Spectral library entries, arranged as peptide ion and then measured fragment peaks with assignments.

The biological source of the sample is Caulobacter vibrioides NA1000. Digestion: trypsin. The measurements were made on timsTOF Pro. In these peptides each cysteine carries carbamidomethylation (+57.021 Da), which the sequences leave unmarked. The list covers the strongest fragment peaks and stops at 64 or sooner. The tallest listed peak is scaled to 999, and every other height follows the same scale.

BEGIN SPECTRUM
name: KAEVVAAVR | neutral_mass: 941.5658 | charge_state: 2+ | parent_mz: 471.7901
m/z (Th) | Int. | assignment
:--- | :--- | :---
202.131 | 45 | 
230.125 | 42 | 
237.132 | 40 | 
240.141 | 37 | 
242.153 | 53 | 
258.168 | 49 | y5^2
267.195 | 43 | 
271.217 | 31 | 
300.150 | 36 | 
310.172 | 28 | 
311.167 | 45 | b3-18
312.152 | 66 | b3-17
313.222 | 26 | 
329.180 | 47 | b3
341.217 | 42 | internal VVAA
357.217 | 54 | 
367.102 | 57 | 
382.243 | 31 | 
400.225 | 30 | 
400.237 | 53 | 
400.266 | 77 | 
406.755 | 32 | 
410.241 | 31 | b4-18
411.225 | 49 | b4-17
412.283 | 35 | 
414.234 | 33 | 
416.261 | 308 | y4
417.292 | 32 | 
428.251 | 152 | b4
440.154 | 34 | 
443.189 | 43 | 
454.269 | 56 | 
462.770 | 49 | 
463.275 | 66 | parent-17^2
487.343 | 48 | 
499.324 | 78 | 
501.271 | 35 | 
515.331 | 409 | y5
518.297 | 37 | 
542.269 | 39 | 
552.353 | 35 | 
553.284 | 30 | 
570.335 | 42 | 
583.266 | 30 | 
597.375 | 28 | y6-17
598.366 | 30 | 
614.185 | 27 | 
614.401 | 311 | y6
614.419 | 64 | 
615.415 | 78 | 
616.390 | 54 | 
657.375 | 50 | 
670.348 | 68 | 
699.404 | 33 | 
714.435 | 61 | 
726.430 | 28 | 
743.442 | 625 | y7
745.422 | 32 | 
767.433 | 28 | 
768.473 | 27 | b8
796.468 | 30 | y8-18
814.479 | 717 | y8
825.469 | 48 | 
942.576 | 999 | parent
END SPECTRUM
Reliability: secure

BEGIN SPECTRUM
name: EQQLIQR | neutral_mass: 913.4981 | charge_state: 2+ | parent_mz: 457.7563
m/z (Th) | Int. | assignment
:--- | :--- | :---
197.135 | 36 | 
213.142 | 36 | 
240.097 | 46 | b2-18
257.125 | 52 | internal QQ
259.111 | 35 | 
267.156 | 29 | 
269.122 | 40 | 
269.144 | 71 | 
286.136 | 65 | 
286.149 | 304 | y2-17
303.176 | 227 | y2
320.203 | 48 | 
320.696 | 35 | y5-17^2
326.156 | 28 | 
330.146 | 35 | 
334.690 | 36 | 
339.671 | 28 | 
341.167 | 31 | 
351.127 | 114 | 
355.224 | 36 | 
356.232 | 29 | 
357.663 | 28 | 
357.678 | 31 | 
358.215 | 31 | 
361.191 | 37 | 
361.636 | 31 | 
368.155 | 172 | b3-18
376.678 | 43 | 
384.187 | 29 | 
384.231 | 58 | 
384.634 | 46 | 
399.235 | 101 | y3-17
403.192 | 31 | 
416.261 | 506 | y3
419.197 | 200 | 
426.209 | 31 | 
427.249 | 31 | 
434.184 | 31 | 
437.232 | 34 | 
437.715 | 43 | 
474.266 | 75 | 
481.239 | 34 | b4-18
512.208 | 34 | 
529.347 | 871 | y4
531.277 | 71 | 
542.330 | 37 | 
576.269 | 30 | 
622.353 | 58 | 
639.322 | 40 | 
639.383 | 329 | 
646.326 | 73 | 
648.267 | 31 | 
657.404 | 999 | y5
689.360 | 50 | 
696.300 | 31 | 
740.394 | 58 | b6
747.363 | 35 | 
751.415 | 51 | 
752.416 | 216 | 
768.439 | 158 | y6-17
769.360 | 28 | 
785.467 | 57 | y6
790.414 | 51 | 
842.413 | 56 | 
END SPECTRUM
Reliability: secure

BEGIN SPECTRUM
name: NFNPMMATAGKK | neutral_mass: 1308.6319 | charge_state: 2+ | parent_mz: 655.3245
m/z (Th) | Int. | assignment
:--- | :--- | :---
174.942 | 32 | 
195.727 | 32 | 
222.084 | 43 | 
245.091 | 102 | b2-17
262.117 | 345 | b2
287.120 | 32 | 
295.112 | 28 | 
301.097 | 53 | 
314.167 | 34 | 
322.121 | 28 | 
327.106 | 36 | 
342.112 | 53 | 
343.110 | 47 | 
359.141 | 37 | b3-17
361.149 | 34 | 
370.127 | 29 | 
376.161 | 172 | b3
384.172 | 29 | 
418.172 | 37 | 
427.675 | 38 | 
473.218 | 42 | b4
482.990 | 30 | 
497.749 | 29 | 
498.230 | 31 | 
498.248 | 36 | 
502.760 | 62 | 
504.312 | 132 | y5
507.748 | 34 | 
514.213 | 31 | 
514.285 | 37 | 
516.250 | 108 | y10-17^2
517.228 | 54 | 
559.275 | 30 | 
570.222 | 31 | 
575.352 | 212 | y6
584.303 | 37 | 
589.802 | 29 | 
598.307 | 81 | y11^2
598.339 | 40 | 
599.777 | 44 | 
605.247 | 58 | 
628.264 | 30 | 
636.336 | 32 | 
646.805 | 31 | parent-17^2
647.284 | 30 | 
647.316 | 46 | 
657.310 | 40 | 
677.821 | 30 | 
699.303 | 37 | 
706.391 | 229 | y7
708.387 | 29 | 
781.398 | 45 | 
788.375 | 37 | 
830.440 | 35 | 
837.431 | 43 | y8
847.431 | 34 | 
934.484 | 999 | y9
948.431 | 33 | 
1048.530 | 319 | y10
1048.539 | 86 | 
1050.496 | 31 | 
1205.567 | 44 | 
1205.573 | 223 | 
1309.639 | 278 | parent
END SPECTRUM
Reliability: secure

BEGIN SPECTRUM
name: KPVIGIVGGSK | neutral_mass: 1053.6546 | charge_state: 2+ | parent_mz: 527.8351
m/z (Th) | Int. | assignment
:--- | :--- | :---
226.157 | 12 | b2
234.140 | 13 | 
301.151 | 14 | internal VGGS
307.209 | 30 | b3-18
308.196 | 19 | b3-17
325.223 | 44 | b3
339.239 | 31 | 
348.188 | 70 | y4
355.266 | 26 | 
360.093 | 13 | 
367.235 | 32 | internal PVIG
385.175 | 11 | 
393.293 | 13 | 
404.147 | 11 | 
420.295 | 11 | b4-18
429.242 | 25 | y5-18
438.306 | 41 | b4
441.124 | 11 | 
447.255 | 54 | y5
449.268 | 22 | 
452.322 | 40 | 
462.705 | 12 | 
465.294 | 11 | 
480.318 | 36 | internal PVIGI
495.329 | 12 | b5
498.314 | 12 | 
501.814 | 12 | 
506.169 | 12 | 
511.681 | 12 | 
518.828 | 198 | parent-18^2
519.671 | 10 | 
521.326 | 11 | 
560.337 | 54 | y6
569.384 | 12 | 
579.391 | 31 | 
599.347 | 16 | y7-18
608.404 | 36 | 
617.360 | 197 | y7
634.342 | 12 | 
653.819 | 11 | 
703.341 | 12 | 
707.492 | 15 | 
730.445 | 297 | y8
731.470 | 12 | 
816.412 | 55 | 
829.511 | 168 | y9
857.517 | 14 | 
891.540 | 13 | 
908.559 | 33 | b10
926.456 | 16 | 
926.565 | 617 | y10
958.472 | 12 | 
1037.646 | 198 | 
1054.662 | 999 | parent
END SPECTRUM
Reliability: secure

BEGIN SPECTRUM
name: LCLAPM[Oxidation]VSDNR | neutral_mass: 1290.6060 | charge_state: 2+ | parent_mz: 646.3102
m/z (Th) | Int. | assignment
:--- | :--- | :---
223.067 | 27 | 
246.125 | 42 | a2
247.089 | 20 | 
257.096 | 36 | 
268.200 | 20 | 
274.109 | 41 | 
274.121 | 108 | b2
276.110 | 24 | 
276.130 | 34 | 
282.144 | 74 | 
289.159 | 125 | y2
296.198 | 28 | 
301.138 | 20 | 
307.139 | 21 | 
316.169 | 20 | 
328.158 | 19 | 
335.116 | 24 | 
338.182 | 36 | 
345.157 | 107 | internal CLA
350.132 | 23 | 
367.232 | 20 | 
385.716 | 21 | 
387.208 | 330 | b3
389.206 | 29 | 
404.186 | 20 | y3
415.202 | 29 | internal APM[Oxidation]V
430.244 | 20 | 
431.213 | 23 | 
443.266 | 20 | 
453.214 | 124 | y8^2
458.244 | 91 | b4
459.254 | 44 | 
491.216 | 43 | y4
515.766 | 19 | 
528.222 | 19 | 
534.268 | 26 | 
535.281 | 34 | 
546.223 | 43 | internal PM[Oxidation]VSD
548.224 | 33 | 
549.212 | 19 | 
581.757 | 21 | 
589.769 | 41 | y10^2
590.268 | 43 | y10^2+i
590.294 | 49 | y5
590.770 | 50 | y10^2+2i
606.295 | 28 | 
637.331 | 70 | 
655.324 | 20 | 
730.395 | 49 | 
737.323 | 29 | y6
770.288 | 19 | 
770.380 | 334 | y7-64
816.371 | 21 | y7-18
834.378 | 999 | y7
841.420 | 163 | y8-64
905.380 | 26 | 
905.416 | 354 | y8
906.446 | 29 | 
938.476 | 34 | 
939.484 | 80 | 
954.507 | 102 | y9-64
981.473 | 19 | 
1018.498 | 218 | y9
1180.529 | 20 | 
END SPECTRUM
Reliability: secure